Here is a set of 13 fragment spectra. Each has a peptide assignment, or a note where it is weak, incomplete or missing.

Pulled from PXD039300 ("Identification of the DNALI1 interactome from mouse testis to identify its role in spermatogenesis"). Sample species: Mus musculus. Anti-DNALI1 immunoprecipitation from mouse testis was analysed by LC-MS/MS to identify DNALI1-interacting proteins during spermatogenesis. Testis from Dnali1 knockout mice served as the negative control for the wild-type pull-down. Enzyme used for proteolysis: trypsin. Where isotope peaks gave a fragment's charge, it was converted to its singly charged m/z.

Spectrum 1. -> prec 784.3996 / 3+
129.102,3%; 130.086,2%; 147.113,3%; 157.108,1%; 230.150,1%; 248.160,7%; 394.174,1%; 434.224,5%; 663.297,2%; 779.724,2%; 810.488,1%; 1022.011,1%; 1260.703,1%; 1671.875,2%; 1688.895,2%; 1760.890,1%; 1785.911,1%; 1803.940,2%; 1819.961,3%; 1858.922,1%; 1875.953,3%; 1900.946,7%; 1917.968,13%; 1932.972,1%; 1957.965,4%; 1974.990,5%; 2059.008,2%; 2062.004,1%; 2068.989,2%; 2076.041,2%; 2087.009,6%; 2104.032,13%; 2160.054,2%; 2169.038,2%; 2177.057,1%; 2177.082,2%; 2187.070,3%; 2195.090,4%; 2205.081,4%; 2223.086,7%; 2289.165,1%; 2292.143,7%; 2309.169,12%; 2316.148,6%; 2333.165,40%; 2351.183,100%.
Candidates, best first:
  RPFRPRPPQQPTTEGGDGETK | 0.90
Bond coverage: 8 of 20 | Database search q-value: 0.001
Ions assigned: 129.102 = y1-H2O; 130.086 = y1-NH3; 147.113 = y1; 230.150 = y2-H2O; 248.160 = y2; 434.224 = y4; 663.297 = y7; 810.488 = b6; 1260.703 = b10; 1671.875 = b14-NH3; 1688.895 = b14; 1785.911 = b16-NH3; 1900.946 = b17-NH3; 1917.968 = b17; 1957.965 = b18-NH3; 1974.990 = b18; 2076.041 = a19; 2087.009 = b19-NH3; 2104.032 = b19; 2177.082 = y20-H2O; 2187.070 = b20-H2O; 2195.090 = y20; 2205.081 = b20; 2351.183 = parent

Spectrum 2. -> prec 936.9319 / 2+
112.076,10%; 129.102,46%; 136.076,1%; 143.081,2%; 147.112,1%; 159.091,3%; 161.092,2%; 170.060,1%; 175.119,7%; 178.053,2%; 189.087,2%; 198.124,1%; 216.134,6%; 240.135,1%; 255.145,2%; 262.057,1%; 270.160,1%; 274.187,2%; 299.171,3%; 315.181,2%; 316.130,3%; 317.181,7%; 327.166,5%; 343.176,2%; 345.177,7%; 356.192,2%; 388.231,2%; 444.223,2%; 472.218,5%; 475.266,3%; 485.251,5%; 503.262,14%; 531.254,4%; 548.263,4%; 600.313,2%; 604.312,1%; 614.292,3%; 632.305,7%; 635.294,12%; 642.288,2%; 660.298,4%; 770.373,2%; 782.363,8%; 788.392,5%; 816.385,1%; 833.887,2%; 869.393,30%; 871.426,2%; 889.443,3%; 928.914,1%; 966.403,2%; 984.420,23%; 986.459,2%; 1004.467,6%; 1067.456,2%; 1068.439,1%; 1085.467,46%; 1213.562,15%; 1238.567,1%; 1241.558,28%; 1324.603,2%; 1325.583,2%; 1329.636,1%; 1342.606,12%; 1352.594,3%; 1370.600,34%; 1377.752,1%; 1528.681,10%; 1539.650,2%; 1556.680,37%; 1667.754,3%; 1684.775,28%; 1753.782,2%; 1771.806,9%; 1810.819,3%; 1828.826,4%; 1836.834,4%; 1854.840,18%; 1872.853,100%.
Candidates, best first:
  TSKWEK[Formyl]TDSFSC[Carbamidomethyl]NVR | 0.90
Bond coverage: 14 of 14 | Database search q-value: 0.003
Ions assigned: 159.091 = W immonium; 161.092 = a2; 175.119 = y1; 189.087 = b2; 198.124 = int. SK-H2O; 216.134 = int. SK; 274.187 = y2; 299.171 = b3-H2O; 315.181 = int. KW; 316.130 = int. WE; 317.181 = b3; 388.231 = y3; 444.223 = int. KWE; 472.218 = int. WEK[Formyl]; 475.266 = a4; 485.251 = b4-H2O; 503.262 = b4; 531.254 = int. SKWE; 548.263 = y4; 600.313 = int. KWEK[Formyl]; 604.312 = a5; 614.292 = b5-H2O; 632.305 = b5; 635.294 = y5; 782.363 = y6; 788.392 = b6; 833.887 = y13-H2O++; 869.393 = y7; 871.426 = b7-H2O; 889.443 = b7; 966.403 = y8-H2O; 984.420 = y8; 986.459 = b8-H2O; 1004.467 = b8; 1067.456 = y9-H2O; 1068.439 = y9-NH3; 1085.467 = y9; 1238.567 = b10; 1241.558 = y10; 1352.594 = y11-H2O; 1370.600 = y11; 1539.650 = y12-NH3; 1556.680 = y12; 1667.754 = y13-NH3; 1684.775 = y13; 1753.782 = y14-H2O; 1771.806 = y14; 1872.853 = parent

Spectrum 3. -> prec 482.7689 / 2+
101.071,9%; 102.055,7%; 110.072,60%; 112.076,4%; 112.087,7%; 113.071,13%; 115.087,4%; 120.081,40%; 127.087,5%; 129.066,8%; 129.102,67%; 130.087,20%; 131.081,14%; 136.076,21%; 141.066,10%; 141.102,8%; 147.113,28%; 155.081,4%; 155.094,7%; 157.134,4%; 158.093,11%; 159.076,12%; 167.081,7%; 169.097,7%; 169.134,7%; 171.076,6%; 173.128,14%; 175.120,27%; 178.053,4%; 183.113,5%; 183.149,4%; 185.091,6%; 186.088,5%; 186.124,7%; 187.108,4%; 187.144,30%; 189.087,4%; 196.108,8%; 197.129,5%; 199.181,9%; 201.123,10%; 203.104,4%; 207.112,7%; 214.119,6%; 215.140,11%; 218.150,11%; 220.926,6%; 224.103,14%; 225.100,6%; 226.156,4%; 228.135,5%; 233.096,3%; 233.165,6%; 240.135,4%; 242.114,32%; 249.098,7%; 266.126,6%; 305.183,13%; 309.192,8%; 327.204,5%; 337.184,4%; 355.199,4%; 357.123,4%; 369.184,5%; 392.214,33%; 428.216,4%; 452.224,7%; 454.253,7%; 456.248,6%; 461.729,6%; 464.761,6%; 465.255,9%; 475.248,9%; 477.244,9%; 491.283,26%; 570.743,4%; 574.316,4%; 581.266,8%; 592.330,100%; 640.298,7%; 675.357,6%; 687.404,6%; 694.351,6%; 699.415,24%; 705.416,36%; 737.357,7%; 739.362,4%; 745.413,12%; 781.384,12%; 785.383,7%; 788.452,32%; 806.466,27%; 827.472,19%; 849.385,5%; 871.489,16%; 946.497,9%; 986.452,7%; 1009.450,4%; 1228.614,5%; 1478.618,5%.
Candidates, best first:
  GTTITVSSAK | 0.50
  GTTLTVSSAK | 0.50
I/L variants: identical fragment masses.
Ions assigned, taking the likeliest candidate: 129.102 = y1-H2O; 130.087 = y1-NH3; 131.081 = a2; 141.066 = b2-H2O; 147.113 = y1; 159.076 = b2; 201.123 = y2-NH3; 218.150 = y2; 242.114 = b3-H2O; 305.183 = y3; 355.199 = b4-H2O; 392.214 = y4; 456.248 = b5-H2O; 491.283 = y5; 574.316 = y6-H2O; 592.330 = y6; 687.404 = y7-H2O; 705.416 = y7; 788.452 = y8-H2O; 806.466 = y8

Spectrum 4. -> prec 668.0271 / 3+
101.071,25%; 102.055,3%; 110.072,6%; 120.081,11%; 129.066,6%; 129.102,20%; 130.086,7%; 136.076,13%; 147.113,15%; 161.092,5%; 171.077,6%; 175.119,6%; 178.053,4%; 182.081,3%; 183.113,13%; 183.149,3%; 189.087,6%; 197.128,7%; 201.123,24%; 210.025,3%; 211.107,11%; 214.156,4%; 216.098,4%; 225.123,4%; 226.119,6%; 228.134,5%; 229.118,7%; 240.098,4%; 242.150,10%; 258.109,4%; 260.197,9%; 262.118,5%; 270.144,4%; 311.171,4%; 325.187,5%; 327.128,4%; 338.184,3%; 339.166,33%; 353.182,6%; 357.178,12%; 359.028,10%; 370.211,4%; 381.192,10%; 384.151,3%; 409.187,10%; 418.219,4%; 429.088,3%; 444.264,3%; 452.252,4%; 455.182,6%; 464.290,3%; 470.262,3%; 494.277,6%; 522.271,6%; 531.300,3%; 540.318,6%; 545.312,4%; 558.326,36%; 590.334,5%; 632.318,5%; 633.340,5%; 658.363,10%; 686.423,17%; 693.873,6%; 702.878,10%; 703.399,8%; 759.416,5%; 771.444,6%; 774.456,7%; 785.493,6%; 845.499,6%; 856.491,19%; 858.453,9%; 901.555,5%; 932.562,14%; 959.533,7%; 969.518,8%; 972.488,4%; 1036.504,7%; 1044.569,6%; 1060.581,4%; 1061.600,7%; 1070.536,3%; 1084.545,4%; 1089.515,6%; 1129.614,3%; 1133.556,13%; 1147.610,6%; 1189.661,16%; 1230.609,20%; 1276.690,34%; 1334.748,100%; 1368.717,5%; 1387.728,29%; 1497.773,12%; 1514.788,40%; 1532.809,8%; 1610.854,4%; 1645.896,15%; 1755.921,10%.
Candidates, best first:
  EVQLQQSGAEFVKPGASVK | 0.75
Ions assigned: 101.071 = Q immonium; 102.055 = a1; 120.081 = F immonium; 129.066 = int. GA; 129.102 = y1-H2O; 130.086 = y1-NH3; 147.113 = y1; 201.123 = a2; 211.107 = b2-H2O; 214.156 = int. QL-CO; 216.098 = int. QS; 226.119 = int. PGA; 228.134 = int. VQ; 229.118 = b2; 240.098 = int. GAE-H2O; 242.150 = int. QL; 258.109 = int. GAE; 339.166 = b3-H2O; 357.178 = b3; 370.211 = int. QLQ; 452.252 = b4-H2O; 470.262 = b4; 531.300 = y10++; 540.318 = y6-H2O; 558.326 = y6; 686.423 = y7; 693.873 = y14-H2O++; 702.878 = y14++; 785.493 = y8; 932.562 = y9; 1044.569 = y10-NH3; 1061.600 = y10; 1189.661 = y12; 1276.690 = y13; 1387.728 = y14-NH3; 1514.788 = y15-H2O; 1532.809 = y15; 1645.896 = y16; 1755.921 = y17-H2O

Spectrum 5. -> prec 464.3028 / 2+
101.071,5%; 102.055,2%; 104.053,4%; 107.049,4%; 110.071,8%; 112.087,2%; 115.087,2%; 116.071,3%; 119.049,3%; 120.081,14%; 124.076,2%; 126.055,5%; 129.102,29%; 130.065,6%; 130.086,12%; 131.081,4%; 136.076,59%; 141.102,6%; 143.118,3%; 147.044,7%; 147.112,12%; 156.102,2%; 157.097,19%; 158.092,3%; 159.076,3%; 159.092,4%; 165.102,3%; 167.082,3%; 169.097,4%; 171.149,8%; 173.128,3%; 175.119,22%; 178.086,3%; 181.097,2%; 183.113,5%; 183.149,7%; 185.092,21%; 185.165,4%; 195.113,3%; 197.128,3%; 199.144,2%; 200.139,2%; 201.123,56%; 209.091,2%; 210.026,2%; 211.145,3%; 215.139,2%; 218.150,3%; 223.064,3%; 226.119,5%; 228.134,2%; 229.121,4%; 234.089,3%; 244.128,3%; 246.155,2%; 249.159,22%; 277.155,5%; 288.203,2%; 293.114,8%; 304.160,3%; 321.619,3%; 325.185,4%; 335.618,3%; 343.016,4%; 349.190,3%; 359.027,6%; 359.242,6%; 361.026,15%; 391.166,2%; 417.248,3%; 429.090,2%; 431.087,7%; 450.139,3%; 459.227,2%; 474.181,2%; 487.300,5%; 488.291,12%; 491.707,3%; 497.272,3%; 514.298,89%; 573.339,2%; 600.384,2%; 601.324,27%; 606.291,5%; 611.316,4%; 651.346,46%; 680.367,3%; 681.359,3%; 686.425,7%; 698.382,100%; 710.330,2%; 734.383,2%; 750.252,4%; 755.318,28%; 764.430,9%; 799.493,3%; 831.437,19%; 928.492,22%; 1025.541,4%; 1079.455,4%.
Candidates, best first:
  KLLVGT[Formyl]LR | 0.40
Ions assigned: 112.087 = R-NH3 immonium; 158.092 = y1-NH3; 175.119 = y1; 229.121 = y4-NH3++; 288.203 = y2; 417.248 = y3; 573.339 = y5; 686.425 = y6; 799.493 = y7

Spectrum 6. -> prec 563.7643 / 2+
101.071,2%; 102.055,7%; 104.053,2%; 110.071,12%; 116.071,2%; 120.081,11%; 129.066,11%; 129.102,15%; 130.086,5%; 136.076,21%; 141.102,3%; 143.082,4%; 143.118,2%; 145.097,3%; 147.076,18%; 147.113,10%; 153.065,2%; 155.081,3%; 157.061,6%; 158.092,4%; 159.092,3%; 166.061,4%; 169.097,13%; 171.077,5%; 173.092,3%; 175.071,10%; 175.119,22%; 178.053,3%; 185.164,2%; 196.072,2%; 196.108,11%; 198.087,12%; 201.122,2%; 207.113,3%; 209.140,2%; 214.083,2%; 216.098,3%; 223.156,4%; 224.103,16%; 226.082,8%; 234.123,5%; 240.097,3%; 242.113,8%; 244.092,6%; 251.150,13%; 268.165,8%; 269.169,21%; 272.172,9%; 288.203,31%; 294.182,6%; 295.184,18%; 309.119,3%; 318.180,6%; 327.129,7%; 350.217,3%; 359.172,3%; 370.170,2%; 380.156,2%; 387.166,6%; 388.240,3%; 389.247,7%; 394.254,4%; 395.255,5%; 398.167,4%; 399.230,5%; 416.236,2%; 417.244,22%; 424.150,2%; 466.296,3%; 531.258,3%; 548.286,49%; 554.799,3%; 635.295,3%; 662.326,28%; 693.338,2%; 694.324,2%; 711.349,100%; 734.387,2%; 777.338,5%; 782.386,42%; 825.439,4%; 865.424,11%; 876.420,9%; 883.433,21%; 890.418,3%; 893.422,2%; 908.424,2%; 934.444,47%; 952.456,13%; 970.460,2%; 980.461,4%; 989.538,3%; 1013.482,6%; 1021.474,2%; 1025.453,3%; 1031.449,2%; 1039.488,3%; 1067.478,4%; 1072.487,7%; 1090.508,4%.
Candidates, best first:
  SSSTAYMQ[Ammonia-loss]LR | 0.70
Ions assigned: 104.053 = M immonium; 136.076 = Y immonium; 147.076 = a2; 157.061 = b2-H2O; 158.092 = y1-NH3; 175.071 = b2; 175.119 = y1; 244.092 = b3-H2O; 288.203 = y2; 693.338 = y5; 865.424 = y7; 934.444 = y8-H2O; 952.456 = y8; 1021.474 = y9-H2O; 1039.488 = y9

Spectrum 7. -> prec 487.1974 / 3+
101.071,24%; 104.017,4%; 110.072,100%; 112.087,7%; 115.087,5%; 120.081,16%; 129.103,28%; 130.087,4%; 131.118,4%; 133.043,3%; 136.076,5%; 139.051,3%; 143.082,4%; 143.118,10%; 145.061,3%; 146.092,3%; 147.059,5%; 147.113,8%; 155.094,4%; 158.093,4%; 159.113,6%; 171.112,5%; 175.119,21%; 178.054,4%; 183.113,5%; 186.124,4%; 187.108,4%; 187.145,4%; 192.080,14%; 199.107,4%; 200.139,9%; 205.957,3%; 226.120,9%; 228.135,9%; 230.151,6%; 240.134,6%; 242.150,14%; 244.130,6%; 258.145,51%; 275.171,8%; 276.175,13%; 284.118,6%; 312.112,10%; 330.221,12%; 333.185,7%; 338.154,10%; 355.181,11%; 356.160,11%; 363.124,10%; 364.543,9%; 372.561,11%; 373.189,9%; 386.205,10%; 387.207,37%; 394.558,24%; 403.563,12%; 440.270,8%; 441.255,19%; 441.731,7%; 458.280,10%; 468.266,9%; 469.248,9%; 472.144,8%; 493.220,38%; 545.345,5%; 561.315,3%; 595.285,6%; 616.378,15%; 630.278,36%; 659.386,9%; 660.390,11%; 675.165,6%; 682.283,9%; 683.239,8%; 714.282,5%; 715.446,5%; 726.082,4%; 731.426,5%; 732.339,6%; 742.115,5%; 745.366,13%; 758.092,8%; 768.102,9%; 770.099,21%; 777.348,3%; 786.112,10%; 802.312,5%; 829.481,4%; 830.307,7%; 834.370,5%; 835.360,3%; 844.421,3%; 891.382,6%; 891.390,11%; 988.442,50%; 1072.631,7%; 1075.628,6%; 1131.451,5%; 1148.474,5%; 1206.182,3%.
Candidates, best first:
  HC[Propionamide]C[Carbamidomethyl]PGGFHC[Carbamidomethyl]SAR | 0.75
Ions assigned: 110.072 = H immonium; 112.087 = R-NH3 immonium; 120.081 = F immonium; 133.043 = C(cam) immonium; 158.093 = y1-NH3; 175.119 = y1; 284.118 = a2; 312.112 = b2; 333.185 = y3; 472.144 = b3; 493.220 = y4; 630.278 = y5; 683.239 = b6; 777.348 = y6; 802.312 = a7; 830.307 = b7; 834.370 = y7; 891.390 = y8; 988.442 = y9; 1131.451 = y10-NH3; 1148.474 = y10

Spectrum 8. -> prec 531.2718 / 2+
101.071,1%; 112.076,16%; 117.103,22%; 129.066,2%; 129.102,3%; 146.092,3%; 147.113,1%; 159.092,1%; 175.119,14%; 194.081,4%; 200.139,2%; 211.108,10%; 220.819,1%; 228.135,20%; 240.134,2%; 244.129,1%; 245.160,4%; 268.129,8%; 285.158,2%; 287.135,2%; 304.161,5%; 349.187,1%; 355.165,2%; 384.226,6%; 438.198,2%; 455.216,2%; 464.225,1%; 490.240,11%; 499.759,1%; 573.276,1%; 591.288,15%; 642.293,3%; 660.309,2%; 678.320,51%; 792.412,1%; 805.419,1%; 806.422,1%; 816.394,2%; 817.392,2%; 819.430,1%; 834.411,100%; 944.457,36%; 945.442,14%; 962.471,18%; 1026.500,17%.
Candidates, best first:
  VQK[Formyl]STWER | 0.90
Bond coverage: 7 of 7 | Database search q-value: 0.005
Ions assigned: 101.071 = Q immonium; 159.092 = W immonium; 175.119 = y1; 200.139 = a2; 211.108 = b2-NH3; 228.135 = b2; 244.129 = int. K[Formyl]S; 285.158 = int. QK[Formyl]; 287.135 = y2-NH3; 304.161 = y2; 384.226 = b3; 490.240 = y3; 573.276 = y4-H2O; 591.288 = y4; 660.309 = y5-H2O; 678.320 = y5; 816.394 = y6-H2O; 817.392 = y6-NH3; 834.411 = y6; 944.457 = y7-H2O; 945.442 = y7-NH3; 962.471 = y7

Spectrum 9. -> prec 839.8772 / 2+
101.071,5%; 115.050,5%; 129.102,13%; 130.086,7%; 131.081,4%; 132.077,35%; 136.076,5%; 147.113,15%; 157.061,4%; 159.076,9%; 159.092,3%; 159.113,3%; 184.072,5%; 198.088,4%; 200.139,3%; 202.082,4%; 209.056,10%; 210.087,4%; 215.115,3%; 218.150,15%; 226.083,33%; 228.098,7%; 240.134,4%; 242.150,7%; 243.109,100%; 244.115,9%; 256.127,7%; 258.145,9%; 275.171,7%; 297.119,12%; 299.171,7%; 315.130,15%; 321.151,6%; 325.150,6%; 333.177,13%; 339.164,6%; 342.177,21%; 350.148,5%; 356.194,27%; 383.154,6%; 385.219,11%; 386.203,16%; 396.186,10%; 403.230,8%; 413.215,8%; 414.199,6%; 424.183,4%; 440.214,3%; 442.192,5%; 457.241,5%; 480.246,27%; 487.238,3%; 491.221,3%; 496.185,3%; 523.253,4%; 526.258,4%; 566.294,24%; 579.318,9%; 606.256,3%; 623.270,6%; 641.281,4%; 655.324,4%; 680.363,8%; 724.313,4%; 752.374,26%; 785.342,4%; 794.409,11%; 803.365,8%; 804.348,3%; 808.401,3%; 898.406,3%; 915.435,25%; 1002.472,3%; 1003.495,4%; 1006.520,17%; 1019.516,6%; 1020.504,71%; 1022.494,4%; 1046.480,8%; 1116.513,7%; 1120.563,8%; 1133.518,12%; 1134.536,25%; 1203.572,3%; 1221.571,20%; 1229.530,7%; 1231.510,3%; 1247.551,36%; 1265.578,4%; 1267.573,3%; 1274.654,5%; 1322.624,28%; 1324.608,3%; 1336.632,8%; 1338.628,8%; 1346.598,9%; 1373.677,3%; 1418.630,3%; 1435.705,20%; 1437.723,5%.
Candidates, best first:
  ASSSVNSMYWYQQK | 0.75
Ions assigned: 101.071 = Q immonium; 129.102 = y1-H2O; 130.086 = y1-NH3; 131.081 = a2; 136.076 = Y immonium; 147.113 = y1; 159.076 = b2; 159.092 = W immonium; 228.098 = b3-H2O; 258.145 = y2-NH3; 275.171 = y2; 315.130 = b4-H2O; 385.219 = y3-H2O; 386.203 = y3-NH3; 403.230 = y3; 414.199 = b5-H2O; 496.185 = int. NSMY; 566.294 = y4; 752.374 = y5; 898.406 = y6-NH3; 915.435 = y6; 1046.480 = y7; 1133.518 = y8; 1229.530 = y9-H2O; 1247.551 = y9

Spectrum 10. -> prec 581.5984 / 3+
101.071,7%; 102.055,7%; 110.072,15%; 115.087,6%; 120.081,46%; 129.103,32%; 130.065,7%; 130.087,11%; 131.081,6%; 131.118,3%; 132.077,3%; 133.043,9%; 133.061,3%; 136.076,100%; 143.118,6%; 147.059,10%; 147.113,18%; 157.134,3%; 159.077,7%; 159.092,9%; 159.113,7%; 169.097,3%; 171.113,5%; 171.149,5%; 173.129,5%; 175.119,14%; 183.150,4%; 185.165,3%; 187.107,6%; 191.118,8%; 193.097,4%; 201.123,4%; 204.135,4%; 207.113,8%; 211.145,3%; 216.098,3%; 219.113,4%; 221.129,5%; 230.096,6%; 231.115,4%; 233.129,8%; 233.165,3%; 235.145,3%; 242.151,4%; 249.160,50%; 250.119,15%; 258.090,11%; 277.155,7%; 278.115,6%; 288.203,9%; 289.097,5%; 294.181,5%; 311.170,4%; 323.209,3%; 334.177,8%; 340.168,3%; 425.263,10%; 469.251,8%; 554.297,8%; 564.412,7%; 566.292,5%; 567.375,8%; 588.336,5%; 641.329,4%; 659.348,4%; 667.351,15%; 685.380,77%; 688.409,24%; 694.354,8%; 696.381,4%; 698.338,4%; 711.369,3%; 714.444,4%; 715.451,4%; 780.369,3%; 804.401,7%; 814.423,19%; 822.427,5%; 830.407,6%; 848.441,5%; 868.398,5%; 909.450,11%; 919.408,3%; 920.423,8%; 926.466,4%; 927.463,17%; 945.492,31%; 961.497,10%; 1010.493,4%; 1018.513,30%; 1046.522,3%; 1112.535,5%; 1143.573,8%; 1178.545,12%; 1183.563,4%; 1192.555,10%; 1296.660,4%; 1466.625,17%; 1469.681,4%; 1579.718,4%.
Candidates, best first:
  YIGGC[Propionamide]C[Carbamidomethyl]GFEPYHIR | 0.75
Ions assigned: 102.055 = E immonium; 110.072 = H immonium; 120.081 = F immonium; 133.043 = C(cam) immonium; 136.076 = Y immonium; 143.118 = int. IG-CO; 171.113 = int. IG; 175.119 = y1; 249.160 = a2; 277.155 = b2; 288.203 = y2; 289.097 = int. GGC[Propionamide]; 334.177 = b3; 425.263 = y3; 685.380 = y5; 814.423 = y6; 961.497 = y7; 1018.513 = y8; 1178.545 = y9; 1466.625 = y12; 1579.718 = y13

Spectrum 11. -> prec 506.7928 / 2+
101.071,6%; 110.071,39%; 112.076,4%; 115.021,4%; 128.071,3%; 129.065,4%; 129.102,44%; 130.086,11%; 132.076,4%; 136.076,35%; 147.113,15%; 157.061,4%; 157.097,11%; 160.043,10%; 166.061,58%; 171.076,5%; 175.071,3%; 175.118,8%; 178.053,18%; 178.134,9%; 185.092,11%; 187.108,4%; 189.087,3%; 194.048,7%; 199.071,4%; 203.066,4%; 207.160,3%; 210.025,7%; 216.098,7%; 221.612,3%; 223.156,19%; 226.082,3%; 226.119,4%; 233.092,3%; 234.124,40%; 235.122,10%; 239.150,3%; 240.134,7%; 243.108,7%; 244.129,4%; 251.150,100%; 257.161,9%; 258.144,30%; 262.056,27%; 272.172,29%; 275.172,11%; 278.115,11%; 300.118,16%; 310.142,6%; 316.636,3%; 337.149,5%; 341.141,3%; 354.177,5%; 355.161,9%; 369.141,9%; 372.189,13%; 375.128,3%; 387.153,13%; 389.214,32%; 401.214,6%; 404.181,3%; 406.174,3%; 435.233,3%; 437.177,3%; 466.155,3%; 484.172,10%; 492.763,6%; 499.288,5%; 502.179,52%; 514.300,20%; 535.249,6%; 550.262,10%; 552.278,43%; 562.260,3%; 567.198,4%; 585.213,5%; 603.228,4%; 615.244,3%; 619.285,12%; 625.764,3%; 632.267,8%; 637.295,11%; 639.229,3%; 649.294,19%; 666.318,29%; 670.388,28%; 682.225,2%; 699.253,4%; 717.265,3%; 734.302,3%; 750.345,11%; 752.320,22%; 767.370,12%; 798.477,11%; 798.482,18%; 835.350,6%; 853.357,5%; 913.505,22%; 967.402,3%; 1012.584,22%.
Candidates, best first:
  VDKK[Formyl]IEPR | 0.40
Ions assigned: 175.118 = y1; 187.108 = a2; 272.172 = y2; 401.214 = y3; 499.288 = b4; 514.300 = y4; 670.388 = y5; 798.482 = y6; 913.505 = y7; 1012.584 = parent

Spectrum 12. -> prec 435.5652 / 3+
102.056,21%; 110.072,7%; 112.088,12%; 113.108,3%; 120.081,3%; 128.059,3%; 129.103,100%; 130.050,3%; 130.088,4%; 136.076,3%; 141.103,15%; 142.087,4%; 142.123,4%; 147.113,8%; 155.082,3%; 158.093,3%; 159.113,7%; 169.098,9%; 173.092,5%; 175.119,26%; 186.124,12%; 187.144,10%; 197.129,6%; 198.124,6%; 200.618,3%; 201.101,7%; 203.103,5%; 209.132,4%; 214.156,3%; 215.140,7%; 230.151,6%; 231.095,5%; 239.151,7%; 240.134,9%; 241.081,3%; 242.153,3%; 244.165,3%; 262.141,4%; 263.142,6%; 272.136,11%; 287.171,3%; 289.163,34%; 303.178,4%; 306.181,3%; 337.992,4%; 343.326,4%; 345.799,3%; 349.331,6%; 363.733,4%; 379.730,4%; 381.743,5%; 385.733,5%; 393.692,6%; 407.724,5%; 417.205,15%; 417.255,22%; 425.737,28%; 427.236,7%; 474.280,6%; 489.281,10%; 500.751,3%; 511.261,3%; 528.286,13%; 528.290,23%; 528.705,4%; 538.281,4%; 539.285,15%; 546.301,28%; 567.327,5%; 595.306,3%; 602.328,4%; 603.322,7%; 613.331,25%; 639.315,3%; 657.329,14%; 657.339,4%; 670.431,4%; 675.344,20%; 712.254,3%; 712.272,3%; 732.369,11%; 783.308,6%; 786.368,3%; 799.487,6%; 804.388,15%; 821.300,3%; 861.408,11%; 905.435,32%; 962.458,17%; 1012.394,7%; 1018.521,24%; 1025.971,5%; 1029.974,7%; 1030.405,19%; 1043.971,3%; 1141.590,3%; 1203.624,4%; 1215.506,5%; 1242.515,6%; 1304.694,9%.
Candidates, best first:
  TK[Carbamidomethyl]LTEEEKNR | 0.70
Ions assigned: 102.056 = E immonium; 112.088 = R-NH3 immonium; 158.093 = y1-NH3; 175.119 = y1; 200.618 = y3-NH3++; 209.132 = y3++; 242.153 = b4-H2O++; 272.136 = y2-NH3; 287.171 = b2; 289.163 = y2; 393.692 = y6-H2O++; 417.255 = y3; 528.290 = y4-H2O; 546.301 = y4; 602.328 = y9++; 657.329 = y5-H2O; 675.344 = y5; 804.388 = y6; 905.435 = y7; 1018.521 = y8

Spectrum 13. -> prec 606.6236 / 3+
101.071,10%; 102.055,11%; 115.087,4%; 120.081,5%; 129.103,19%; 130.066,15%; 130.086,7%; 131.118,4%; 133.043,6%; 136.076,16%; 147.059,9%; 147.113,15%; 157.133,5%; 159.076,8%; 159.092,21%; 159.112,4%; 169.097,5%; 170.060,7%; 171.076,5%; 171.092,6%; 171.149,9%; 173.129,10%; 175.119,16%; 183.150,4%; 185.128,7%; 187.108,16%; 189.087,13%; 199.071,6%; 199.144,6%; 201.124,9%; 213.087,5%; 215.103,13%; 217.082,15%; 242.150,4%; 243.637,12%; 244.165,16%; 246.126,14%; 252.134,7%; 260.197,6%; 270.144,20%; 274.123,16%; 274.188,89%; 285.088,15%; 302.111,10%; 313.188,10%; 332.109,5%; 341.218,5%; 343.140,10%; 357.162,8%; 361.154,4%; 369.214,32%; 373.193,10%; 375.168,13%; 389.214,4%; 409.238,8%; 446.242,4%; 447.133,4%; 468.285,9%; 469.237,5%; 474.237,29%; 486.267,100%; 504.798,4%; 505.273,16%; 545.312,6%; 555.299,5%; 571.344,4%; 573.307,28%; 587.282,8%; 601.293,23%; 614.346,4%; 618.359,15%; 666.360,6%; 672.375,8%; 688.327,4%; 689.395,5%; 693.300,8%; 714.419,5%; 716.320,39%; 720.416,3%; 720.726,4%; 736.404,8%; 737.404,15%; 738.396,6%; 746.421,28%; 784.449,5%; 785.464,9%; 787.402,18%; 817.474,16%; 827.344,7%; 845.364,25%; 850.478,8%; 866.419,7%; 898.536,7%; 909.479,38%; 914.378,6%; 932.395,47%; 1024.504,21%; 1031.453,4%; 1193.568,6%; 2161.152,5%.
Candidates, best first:
  VTC[Propionamide]VVVDVSEDDPDVR | 0.90
Bond coverage: 14 of 15 | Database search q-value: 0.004
Ions assigned: 102.055 = E immonium; 159.112 = int. VS-CO; 169.097 = int. VS-H2O; 171.149 = int. VV-CO; 173.129 = a2; 175.119 = y1; 187.108 = int. VS; 189.087 = int. SE-CO; 199.071 = int. SE-H2O; 199.144 = int. VV; 201.124 = b2; 213.087 = int. DP; 215.103 = int. VD; 217.082 = int. SE; 243.637 = y4++; 246.126 = int. C[Propionamide]V-CO; 274.123 = int. C[Propionamide]V; 274.188 = y2; 332.109 = int. SED; 357.162 = b3-H2O; 373.193 = int. C[Propionamide]VV; 375.168 = b3; 389.214 = y3; 446.242 = a4; 447.133 = int. SEDD; 469.237 = y4-NH3; 474.237 = b4; 486.267 = y4; 545.312 = a5; 555.299 = b5-H2O; 573.307 = b5; 601.293 = y5; 672.375 = b6; 716.320 = y6; 787.402 = b7; 845.364 = y7; 914.378 = y8-H2O; 932.395 = y8